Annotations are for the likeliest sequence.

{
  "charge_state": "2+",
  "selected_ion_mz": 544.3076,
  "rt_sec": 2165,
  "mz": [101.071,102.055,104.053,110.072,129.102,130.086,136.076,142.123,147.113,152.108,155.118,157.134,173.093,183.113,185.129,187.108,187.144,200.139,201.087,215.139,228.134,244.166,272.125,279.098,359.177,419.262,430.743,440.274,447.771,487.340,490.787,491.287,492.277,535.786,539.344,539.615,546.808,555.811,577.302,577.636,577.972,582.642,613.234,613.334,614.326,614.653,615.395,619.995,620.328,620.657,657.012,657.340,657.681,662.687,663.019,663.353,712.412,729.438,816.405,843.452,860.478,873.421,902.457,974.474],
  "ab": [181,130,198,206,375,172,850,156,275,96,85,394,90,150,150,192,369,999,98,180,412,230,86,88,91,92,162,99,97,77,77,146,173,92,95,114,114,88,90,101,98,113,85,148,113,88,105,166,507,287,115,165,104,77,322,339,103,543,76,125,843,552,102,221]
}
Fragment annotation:
147.11 → y_1 +K
487.34 → y_4 +ARL
615.40 → y_5 +Q
729.44 → y_6 +N
860.48 → y_7 +M
430.74 → y_7(2+)
228.13 → b_2 +NL
359.18 → b_3 +M
129.10 → y_1-18
130.09 → y_1-17
712.41 → y_6-17
843.45 → y_7-17
200.14 → a_2
101.07 → imm(Q)
104.05 → imm(M)
What it could be:
  NLMNQARLK | 0.99
Mods: none
Elemental formula: C45H82N16O13S
Mass error: +3.5 ppm
Intensity explained: 35%
Bond coverage: 5 of 8
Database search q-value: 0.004
Peptide ends: one end was not made by the enzyme
Stretches of unproven order: N1-L2, A6-L8

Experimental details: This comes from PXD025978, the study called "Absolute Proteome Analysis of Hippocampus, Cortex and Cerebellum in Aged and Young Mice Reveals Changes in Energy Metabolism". Sample origin: Mus musculus. Conditions of this sample: strain: C57BL/10J; extract: SDS lysate, MED FASP LysC and trypsin digest. The digest was prepared with trypsin. MS instrument: Q Exactive HF | fragmentation: HCD.